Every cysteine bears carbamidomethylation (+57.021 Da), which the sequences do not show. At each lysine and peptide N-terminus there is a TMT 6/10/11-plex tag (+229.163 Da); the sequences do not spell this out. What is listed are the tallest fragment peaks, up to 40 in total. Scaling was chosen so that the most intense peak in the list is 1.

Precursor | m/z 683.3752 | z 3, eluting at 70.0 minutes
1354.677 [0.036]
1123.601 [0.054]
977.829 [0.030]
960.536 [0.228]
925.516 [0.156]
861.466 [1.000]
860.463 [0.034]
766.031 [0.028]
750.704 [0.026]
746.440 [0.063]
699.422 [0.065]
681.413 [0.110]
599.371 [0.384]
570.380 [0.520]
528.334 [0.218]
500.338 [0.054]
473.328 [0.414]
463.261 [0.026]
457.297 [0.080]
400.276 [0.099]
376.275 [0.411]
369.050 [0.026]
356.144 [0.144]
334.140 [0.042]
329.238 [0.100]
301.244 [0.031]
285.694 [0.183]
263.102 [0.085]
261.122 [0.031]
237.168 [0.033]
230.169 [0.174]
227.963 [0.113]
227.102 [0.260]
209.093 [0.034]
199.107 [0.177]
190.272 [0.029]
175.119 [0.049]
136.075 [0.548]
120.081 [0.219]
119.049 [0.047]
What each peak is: 376.275 (y1 +K) | 473.328 (y2 +P) | 237.168 (y2^2) | 570.380 (y3 +P) | 285.694 (y3^2) | 699.422 (y4 +E) | 925.516 (y6 +PE) | 463.261 (y6^2) | 329.238 (b1 +V) | 400.276 (b2 +A) | 457.297 (b3 +G) | 528.334 (b4 +A) | 599.371 (b5 +A) | 746.440 (b6 +F) | 861.466 (b7 +D) | 960.536 (b8 +V) | 1123.601 (b9 +Y) | 681.413 (y4-H2O) | 301.244 (a1) | 500.338 (a4) | 199.107 (internal PE-CO) | 209.093 (internal PE-H2O) | 227.102 (internal PE) | 261.122 (internal YP) | 263.102 (internal FD) | 334.140 (internal AFD) | 356.144 (internal PEE) | 120.081 (imm F) | 136.075 (imm Y) | 230.169 (whole tag)
Sequence: VAGAAFDVYPEEPPK
Certainty: 99%
PTMs: only the fixed ones
Molecular formula: C90[13C]8H148N18[15N]2O27
Theoretical neutral mass: 2047.1032 Da
Explained intensity: 93%
Protein: GH03305p (Phgdh, Q9VKI8)
Species: Drosophila melanogaster

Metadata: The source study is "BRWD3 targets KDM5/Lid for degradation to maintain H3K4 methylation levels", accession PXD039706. The sample derives from Drosophila melanogaster. The sample: material: embryos; time: 18-24 h after egg laying; extract: anti-HA immunoprecipitation; mixed conditions: BRWD3-HA IP and Oregon-R control IP, 3 replicates each. Proteolysis was carried out with trypsin. The fragmentation method was HCD, and the measurements were made on Orbitrap Fusion.